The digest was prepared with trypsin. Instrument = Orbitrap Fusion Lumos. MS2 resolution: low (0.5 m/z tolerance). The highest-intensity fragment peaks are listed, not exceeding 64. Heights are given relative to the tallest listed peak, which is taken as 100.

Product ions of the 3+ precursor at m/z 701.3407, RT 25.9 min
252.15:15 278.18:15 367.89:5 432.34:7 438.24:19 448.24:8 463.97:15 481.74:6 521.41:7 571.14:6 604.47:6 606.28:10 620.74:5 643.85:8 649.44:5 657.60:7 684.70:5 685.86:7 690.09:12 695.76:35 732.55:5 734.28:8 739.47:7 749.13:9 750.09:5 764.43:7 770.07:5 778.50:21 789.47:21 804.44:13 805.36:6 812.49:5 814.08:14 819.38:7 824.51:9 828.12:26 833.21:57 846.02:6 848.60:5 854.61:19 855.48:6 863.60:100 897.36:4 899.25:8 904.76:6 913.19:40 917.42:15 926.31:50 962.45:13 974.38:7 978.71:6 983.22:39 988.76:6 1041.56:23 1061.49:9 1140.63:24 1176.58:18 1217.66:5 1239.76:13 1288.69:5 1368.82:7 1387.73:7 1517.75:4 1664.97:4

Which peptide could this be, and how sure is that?
HNGEPAQEVVDHGQGVAVMK, probability 0.99

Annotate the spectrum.
278.18 y2
448.24 y4
604.47 y6
732.55 y7
789.47 y8
463.97 y9^2
1041.56 y10
521.41 y10^2
1140.63 y11
1239.76 y12
1368.82 y13
749.13 y14^2
1664.97 y16
833.21 y16^2
897.36 y17^2
926.31 y18^2
983.22 y19^2
252.15 b2
438.24 b4
606.28 b6
734.28 b7
367.89 b7^2
432.34 b8^2
962.45 b9
481.74 b9^2
1061.49 b10
1176.58 b11
657.60 b12^2
685.86 b13^2
778.50 b15^2
828.12 b16^2
863.60 b17^2
913.19 b18^2
978.71 b19^2
854.61 b17-H2O^2
917.42 y18-NH3^2 or y18-H2O^2
695.76 p-H2O^3